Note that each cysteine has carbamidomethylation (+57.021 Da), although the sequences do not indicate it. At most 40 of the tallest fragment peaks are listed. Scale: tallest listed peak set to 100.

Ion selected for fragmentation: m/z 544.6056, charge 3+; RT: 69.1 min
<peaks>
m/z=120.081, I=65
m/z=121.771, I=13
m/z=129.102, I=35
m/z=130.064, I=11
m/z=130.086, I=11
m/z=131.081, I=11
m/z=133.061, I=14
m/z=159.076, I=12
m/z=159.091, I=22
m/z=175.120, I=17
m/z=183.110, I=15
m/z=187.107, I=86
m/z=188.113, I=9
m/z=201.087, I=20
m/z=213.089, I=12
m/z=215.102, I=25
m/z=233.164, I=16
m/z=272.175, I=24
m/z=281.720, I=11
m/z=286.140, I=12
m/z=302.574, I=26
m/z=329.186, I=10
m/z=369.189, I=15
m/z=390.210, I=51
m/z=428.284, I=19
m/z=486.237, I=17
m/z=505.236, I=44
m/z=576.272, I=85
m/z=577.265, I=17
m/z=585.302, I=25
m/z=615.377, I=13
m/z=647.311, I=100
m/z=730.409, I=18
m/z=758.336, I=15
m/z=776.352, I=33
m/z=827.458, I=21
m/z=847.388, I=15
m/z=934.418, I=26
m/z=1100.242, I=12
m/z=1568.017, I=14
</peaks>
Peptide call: WLVDAISAEAADNTR (prob. 0.99)
Molecular formula: C70H110N20O25
Theoretical neutral mass: 1630.7951 Da
Precursor error: -0.1 ppm
Cleavages seen: 9 of 14
Species: Aspergillus brasiliensis
Precursor neutral mass: 1630.795 Da
Fragment ions:
* 647.311 = y6
* 187.107 = VD-CO internal
* 576.272 = y5
* 390.210 = y3
* 505.236 = y4
* 776.352 = y7
* 934.418 = y9
* 215.102 = VD internal
* 585.302 = b5
* 272.175 = a2
* 159.091 = imm(W)
* 201.087 = AE internal
* 175.120 = y1
* 847.388 = y8
* 758.336 = y7-H2O
* 159.076 = SA internal
* 286.140 = VDA internal
* 131.081 = SA-CO internal

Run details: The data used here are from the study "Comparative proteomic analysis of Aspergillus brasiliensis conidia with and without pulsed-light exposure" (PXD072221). The biological source of the sample is Aspergillus brasiliensis CBS 101740. Experimental condition: strain: CBS 101740; material: conidia; treatment: pulsed light; dose: 1.24 J/cm2. Enzyme: trypsin. Run on Q Exactive HF.